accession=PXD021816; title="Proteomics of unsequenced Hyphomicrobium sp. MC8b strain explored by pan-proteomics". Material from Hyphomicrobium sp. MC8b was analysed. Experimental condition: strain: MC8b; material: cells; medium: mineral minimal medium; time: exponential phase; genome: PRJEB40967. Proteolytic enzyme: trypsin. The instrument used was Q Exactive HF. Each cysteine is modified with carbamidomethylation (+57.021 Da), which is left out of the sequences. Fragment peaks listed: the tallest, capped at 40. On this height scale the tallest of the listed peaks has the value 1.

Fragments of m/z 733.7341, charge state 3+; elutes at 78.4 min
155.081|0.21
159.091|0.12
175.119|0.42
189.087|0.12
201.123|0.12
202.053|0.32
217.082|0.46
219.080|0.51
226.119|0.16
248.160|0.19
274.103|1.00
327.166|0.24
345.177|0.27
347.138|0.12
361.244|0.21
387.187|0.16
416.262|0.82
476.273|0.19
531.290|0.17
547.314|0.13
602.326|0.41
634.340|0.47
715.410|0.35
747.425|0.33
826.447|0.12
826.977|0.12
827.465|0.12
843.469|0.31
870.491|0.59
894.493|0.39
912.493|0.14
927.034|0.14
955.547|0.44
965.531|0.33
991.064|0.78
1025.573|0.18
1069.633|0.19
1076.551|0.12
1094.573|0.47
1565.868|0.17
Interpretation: AM[Oxidation]AGISANRLELLQIADAVAR (prob. 99%)
Error: -1.7 ppm
Explained intensity: 49%
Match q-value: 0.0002
Residues the ladder does not order: A1-M2, A7-E11, A18-A20
Fragment matches: b2-CH4SO 155.081, y1 175.119, int. IS 201.123, b2 219.080, b3-CH4SO 226.119, b4 347.138, y4 416.262, y5 531.290, y6 602.326, y7 715.410, y8-NH3 826.447, y15^2 826.977, y8 843.469, y16^2 870.491, y17^2 927.034, y18^2 955.547, y19^2 991.064, y10 1069.633